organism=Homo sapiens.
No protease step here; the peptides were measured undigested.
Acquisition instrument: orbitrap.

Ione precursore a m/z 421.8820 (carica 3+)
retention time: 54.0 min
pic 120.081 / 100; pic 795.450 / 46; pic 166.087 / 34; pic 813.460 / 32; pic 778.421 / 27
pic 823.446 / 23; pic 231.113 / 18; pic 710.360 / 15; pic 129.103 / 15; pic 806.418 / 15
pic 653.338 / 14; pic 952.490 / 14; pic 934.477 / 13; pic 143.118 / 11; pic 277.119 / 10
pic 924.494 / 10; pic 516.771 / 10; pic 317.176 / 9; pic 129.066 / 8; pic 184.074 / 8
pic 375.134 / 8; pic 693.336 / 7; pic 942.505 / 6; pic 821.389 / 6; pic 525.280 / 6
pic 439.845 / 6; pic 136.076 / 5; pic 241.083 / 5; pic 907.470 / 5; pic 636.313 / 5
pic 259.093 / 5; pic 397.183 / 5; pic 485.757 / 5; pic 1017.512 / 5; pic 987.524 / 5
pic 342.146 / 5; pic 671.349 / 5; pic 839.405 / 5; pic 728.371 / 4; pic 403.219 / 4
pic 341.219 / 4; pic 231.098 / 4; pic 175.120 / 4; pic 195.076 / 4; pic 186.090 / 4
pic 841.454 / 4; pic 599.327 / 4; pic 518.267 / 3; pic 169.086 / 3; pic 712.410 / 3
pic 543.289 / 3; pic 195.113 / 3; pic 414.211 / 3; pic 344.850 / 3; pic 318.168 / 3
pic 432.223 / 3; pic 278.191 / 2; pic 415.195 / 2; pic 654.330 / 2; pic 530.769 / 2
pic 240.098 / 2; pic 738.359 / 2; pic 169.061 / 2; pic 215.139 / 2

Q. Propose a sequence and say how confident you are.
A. EERKQGLEQF 99%

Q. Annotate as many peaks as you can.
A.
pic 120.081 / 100 imm. F; pic 795.450 / 46 n/a; pic 166.087 / 34 y1; pic 813.460 / 32 a7; pic 778.421 / 27 n/a
pic 823.446 / 23 b7-18; pic 231.113 / 18 n/a; pic 710.360 / 15 b6-18; pic 129.103 / 15 n/a; pic 806.418 / 15 n/a
pic 653.338 / 14 b5-18; pic 952.490 / 14 b8-18; pic 934.477 / 13 n/a; pic 143.118 / 11 n/a; pic 277.119 / 10 y2-17
pic 924.494 / 10 n/a; pic 516.771 / 10 n/a; pic 317.176 / 9 n/a; pic 129.066 / 8 n/a; pic 184.074 / 8 n/a
pic 375.134 / 8 n/a; pic 693.336 / 7 n/a; pic 942.505 / 6 n/a; pic 821.389 / 6 n/a; pic 525.280 / 6 b4-18
pic 439.845 / 6 n/a; pic 136.076 / 5 n/a; pic 241.083 / 5 b2-18; pic 907.470 / 5 n/a; pic 636.313 / 5 n/a
pic 259.093 / 5 b2; pic 397.183 / 5 b3-18; pic 485.757 / 5 b8^2; pic 1017.512 / 5 n/a; pic 987.524 / 5 n/a
pic 342.146 / 5 n/a; pic 671.349 / 5 b5; pic 839.405 / 5 n/a; pic 728.371 / 4 b6; pic 403.219 / 4 n/a
pic 341.219 / 4 n/a; pic 231.098 / 4 a2; pic 175.120 / 4 n/a; pic 195.076 / 4 n/a; pic 186.090 / 4 int(QG)
pic 841.454 / 4 b7; pic 599.327 / 4 n/a; pic 518.267 / 3 y4-18; pic 169.086 / 3 n/a; pic 712.410 / 3 n/a
pic 543.289 / 3 b4; pic 195.113 / 3 n/a; pic 414.211 / 3 n/a; pic 344.850 / 3 n/a; pic 318.168 / 3 n/a
pic 432.223 / 3 n/a; pic 278.191 / 2 n/a; pic 415.195 / 2 b3; pic 654.330 / 2 n/a; pic 530.769 / 2 n/a
pic 240.098 / 2 n/a; pic 738.359 / 2 n/a; pic 169.061 / 2 n/a; pic 215.139 / 2 n/a

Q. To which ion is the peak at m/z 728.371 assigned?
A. For m/z 728.371, the assignment is b6: the first 6 residues (EERKQG), charge 1+.